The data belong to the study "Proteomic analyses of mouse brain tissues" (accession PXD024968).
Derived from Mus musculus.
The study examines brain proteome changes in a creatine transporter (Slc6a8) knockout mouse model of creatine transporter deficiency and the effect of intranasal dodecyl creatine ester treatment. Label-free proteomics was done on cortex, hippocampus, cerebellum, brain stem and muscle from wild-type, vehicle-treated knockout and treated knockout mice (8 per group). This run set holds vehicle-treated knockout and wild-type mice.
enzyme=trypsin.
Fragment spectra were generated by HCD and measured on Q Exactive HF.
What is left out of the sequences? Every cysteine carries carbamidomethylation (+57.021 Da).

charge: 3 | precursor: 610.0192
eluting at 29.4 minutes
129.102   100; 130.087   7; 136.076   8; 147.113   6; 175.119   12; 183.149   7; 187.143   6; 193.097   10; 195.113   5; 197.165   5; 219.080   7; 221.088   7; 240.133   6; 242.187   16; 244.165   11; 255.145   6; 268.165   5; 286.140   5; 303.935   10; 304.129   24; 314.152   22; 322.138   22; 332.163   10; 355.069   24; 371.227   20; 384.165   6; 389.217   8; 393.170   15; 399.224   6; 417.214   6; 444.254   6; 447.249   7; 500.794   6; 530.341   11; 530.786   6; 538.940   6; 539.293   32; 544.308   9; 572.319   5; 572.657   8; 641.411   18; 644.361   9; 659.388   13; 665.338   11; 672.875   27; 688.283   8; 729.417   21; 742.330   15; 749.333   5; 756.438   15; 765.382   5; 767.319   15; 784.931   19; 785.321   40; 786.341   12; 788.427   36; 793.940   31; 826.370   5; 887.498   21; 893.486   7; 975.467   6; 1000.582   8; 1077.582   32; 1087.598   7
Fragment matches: 147.113: y1 +K; 244.165: y2 +P; 641.411: y6; 756.438: y7 +D; 893.486: y8 +H; 447.249: y8 2+; 1077.582: y10 +PS; 539.293: y10 2+; 644.361: y12 2+ +PL; 672.875: y13 2+ +G; 729.417: y14 2+ +L; 793.940: y15 2+ +E; 242.187: b2 +LK; 371.227: b3 +E; 129.102: y1-H2O; 130.087: y1-NH3; 530.786: y10-NH3 2+; 784.931: y15-H2O 2+; 268.165: internal LGP
Top candidate: LKELGPLPSHDAGRLPK - 99%
Mods: none
Theoretical neutral mass: 1827.0367 Da
Share of listed intensity explained: 44%
Bonds covered: 10 of 16
Protein match: Solute carrier family 41 member 3 (Slc41a3, Q921R8)
Organism: Mus musculus